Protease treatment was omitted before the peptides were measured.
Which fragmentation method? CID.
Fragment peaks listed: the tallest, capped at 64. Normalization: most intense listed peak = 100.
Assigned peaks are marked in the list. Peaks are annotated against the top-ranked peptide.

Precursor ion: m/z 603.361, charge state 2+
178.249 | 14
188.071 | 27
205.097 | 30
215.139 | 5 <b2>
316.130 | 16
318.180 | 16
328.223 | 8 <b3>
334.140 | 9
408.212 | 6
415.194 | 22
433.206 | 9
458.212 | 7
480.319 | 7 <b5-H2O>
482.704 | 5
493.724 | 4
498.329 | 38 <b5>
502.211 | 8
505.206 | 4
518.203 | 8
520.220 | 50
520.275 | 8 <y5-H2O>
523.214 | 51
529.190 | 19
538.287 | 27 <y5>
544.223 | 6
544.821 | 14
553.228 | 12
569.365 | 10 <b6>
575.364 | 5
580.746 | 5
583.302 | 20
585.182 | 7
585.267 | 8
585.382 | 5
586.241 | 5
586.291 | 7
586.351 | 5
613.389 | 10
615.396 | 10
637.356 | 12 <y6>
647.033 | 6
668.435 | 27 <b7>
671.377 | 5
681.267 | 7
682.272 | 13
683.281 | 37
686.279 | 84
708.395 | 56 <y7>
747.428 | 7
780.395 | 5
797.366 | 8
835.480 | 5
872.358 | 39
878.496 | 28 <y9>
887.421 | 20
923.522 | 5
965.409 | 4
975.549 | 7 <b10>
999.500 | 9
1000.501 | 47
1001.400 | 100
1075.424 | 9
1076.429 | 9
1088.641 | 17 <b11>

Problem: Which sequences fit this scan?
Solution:
#1 TLLGLAVGSYLV (99%)

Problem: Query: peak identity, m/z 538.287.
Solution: The ion observed at m/z 538.287 is y5. It represents the last 5 residues (GSYLV), charge 1+.

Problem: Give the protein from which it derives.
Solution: NADH-cytochrome b5 reductase 1 (CYB5R1, Q9UHQ9), residues 19 to 30.

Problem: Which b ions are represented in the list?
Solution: b2, b3, b5, b6, b7, b10 and b11.